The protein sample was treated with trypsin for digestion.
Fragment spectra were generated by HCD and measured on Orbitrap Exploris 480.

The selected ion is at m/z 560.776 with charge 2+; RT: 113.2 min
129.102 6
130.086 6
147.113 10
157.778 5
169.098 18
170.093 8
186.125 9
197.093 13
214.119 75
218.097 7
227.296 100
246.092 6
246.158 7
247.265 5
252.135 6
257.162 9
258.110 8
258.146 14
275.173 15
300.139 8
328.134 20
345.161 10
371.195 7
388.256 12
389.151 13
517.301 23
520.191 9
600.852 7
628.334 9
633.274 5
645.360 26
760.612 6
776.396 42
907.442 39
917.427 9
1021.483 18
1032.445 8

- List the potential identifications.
  VNMMQEIQK (prob. 0.99)

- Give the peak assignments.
  147.11 [y(1)], 275.17 [y(2)], 388.26 [y(3)], 517.30 [y(4)], 645.36 [y(5)], 776.40 [y(6)], 907.44 [y(7)], 1021.48 [y(8)], 214.12 [b(2)], 345.16 [b(3)], 129.10 [y(1)-H2O], 130.09 [y(1)-NH3], 257.16 [y(2)-H2O], 258.15 [y(2)-NH3], 628.33 [y(5)-NH3], 197.09 [b(2)-NH3], 328.13 [b(3)-NH3], 186.13 [a(2)], 218.10 [internal-NM-CO], 246.09 [internal-NM], 258.11 [internal-QE], 371.20 [internal-QEI], 389.15 [internal-MQE], 520.19 [internal-MMQE]

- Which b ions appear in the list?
  b2 and b3.